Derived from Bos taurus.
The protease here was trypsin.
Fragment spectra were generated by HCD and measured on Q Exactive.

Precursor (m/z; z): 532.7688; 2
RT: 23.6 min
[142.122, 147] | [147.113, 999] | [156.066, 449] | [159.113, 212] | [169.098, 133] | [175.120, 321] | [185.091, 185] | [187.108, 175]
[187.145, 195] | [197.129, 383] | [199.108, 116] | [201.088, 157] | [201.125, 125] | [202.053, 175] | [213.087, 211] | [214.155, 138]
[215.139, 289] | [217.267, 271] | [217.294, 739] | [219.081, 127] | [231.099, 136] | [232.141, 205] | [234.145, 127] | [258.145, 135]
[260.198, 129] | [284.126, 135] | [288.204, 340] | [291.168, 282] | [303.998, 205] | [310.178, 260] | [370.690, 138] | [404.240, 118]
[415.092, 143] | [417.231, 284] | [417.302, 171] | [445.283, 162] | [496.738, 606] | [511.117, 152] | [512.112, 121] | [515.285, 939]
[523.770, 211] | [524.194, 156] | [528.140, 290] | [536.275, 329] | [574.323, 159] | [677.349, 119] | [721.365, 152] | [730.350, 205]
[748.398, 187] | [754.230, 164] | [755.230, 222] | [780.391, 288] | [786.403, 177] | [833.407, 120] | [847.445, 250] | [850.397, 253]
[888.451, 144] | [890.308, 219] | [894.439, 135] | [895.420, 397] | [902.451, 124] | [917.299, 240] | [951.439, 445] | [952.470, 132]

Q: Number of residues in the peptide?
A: Number of residues: 9.

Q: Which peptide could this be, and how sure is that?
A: LTEM[+15.9949]EGQLK
Confidence: confident

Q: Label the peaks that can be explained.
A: {"y1+": 147.11, "a2+": 187.15, "b2-H2O+": 197.13, "b2+": 215.14, "y2+": 260.20, "y4+": 445.28, "parent-H2O++": 523.77, "y5+": 574.32, "y6+": 721.37, "y7-CH4SO+": 786.40, "y7+": 850.40, "y8+": 951.44}

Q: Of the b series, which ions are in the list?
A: b2.

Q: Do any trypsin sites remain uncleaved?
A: None were missed.

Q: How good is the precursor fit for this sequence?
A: The computed m/z is 532.7683; the error is therefore +1.0 ppm.

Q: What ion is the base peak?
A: m/z 147.113 is due to y1+, that is, the last residue (K), charge 1+.